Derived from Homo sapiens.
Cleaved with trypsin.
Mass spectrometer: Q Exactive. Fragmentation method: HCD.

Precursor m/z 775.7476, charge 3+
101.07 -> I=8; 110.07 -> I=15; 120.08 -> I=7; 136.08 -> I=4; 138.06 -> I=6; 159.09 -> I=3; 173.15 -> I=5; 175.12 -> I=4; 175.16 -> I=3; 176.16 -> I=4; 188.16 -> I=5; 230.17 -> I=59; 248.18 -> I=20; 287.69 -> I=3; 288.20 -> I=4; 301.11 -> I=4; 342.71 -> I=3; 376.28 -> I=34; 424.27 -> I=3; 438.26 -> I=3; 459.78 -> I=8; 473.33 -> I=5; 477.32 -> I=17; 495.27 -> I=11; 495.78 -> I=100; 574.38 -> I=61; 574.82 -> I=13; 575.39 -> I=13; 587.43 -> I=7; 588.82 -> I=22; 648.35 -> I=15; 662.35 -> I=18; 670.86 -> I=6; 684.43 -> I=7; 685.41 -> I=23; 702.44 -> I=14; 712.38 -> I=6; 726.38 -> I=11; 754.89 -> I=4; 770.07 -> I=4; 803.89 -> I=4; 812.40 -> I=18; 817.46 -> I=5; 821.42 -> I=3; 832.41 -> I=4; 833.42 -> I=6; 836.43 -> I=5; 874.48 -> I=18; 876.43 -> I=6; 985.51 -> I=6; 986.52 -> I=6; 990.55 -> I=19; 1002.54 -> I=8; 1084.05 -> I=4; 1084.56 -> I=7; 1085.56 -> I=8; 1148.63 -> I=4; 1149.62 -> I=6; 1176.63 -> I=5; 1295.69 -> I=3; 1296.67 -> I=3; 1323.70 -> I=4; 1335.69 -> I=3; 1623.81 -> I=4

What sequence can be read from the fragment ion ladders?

Precursor at m/z 775.7476 and 3+, hence neutral mass 2324.221 Da.

y ions, from the C-terminus, starting at water plus a proton (19.018):
y1 376.28: +357.26 = K(+229.16)
y2 477.32: +101.04 = T
y3 574.38: +97.06 = P
y4 702.44: +128.06 = Q
y5 817.46: +115.02 = D
y6 874.48: +57.02 = G
y7 1002.54: +128.06 = Q
y8 1149.62: +147.08 = F
y9 1335.69: +186.07 = W
The gap from the last y ion to the whole peptide (MH+) is 989.54, which corresponds to residues not identified by this step

The b ions, taken from the N-terminus, build up from a proton (1.007):
b1 587.43: +586.42 = K(+229.16) with the terminal +229.16
b? 990.55: +403.12 = residues not identified by this step
b? 1176.63: +186.08 = W
b? 1323.70: +147.07 = F
b? 1623.81: +300.11 = a gap, perhaps H + Y, or N + W

So far the sequence reads [TMT6plex]-K[TMT6plex](403.12 Da)WFQGDQPTK[TMT6plex], with masses in place of the unread parts.

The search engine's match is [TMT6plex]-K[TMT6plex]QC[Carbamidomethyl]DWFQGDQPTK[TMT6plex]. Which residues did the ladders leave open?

- QC[Carbamidomethyl]D: calculated 403.116, observed 403.12
Whole peptide: calculated 2324.219 Da, measured 2324.221.

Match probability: 99%
Peak annotations: imm(Q) at 101.07, imm(F) at 120.08, imm(W) at 159.09, intact tag at 230.17, y3++ at 287.69, int. QGD at 301.11, y4-H2O++ at 342.71, y1+ at 376.28, b3++ at 438.26, y2+ at 477.32, b4++ at 495.78, y3+ at 574.38, b1+ at 587.43, b5++ at 588.82, b6++ at 662.35, y4-H2O+ at 684.43, y4-NH3+ at 685.41, y4+ at 702.44, b7++ at 726.38, b8++ at 754.89, p-NH3+++ at 770.07, b9-NH3++ at 803.89, b9++ at 812.40, y5+ at 817.46, y6+ at 874.48, b10++ at 876.43, y7-NH3+ at 985.51, y7-NH3+ isotope at 986.52, b4+ at 990.55, y7+ at 1002.54, a5+ at 1148.63, y8+ at 1149.62, b5+ at 1176.63, b6+ at 1323.70, y9+ at 1335.69, b9+ at 1623.81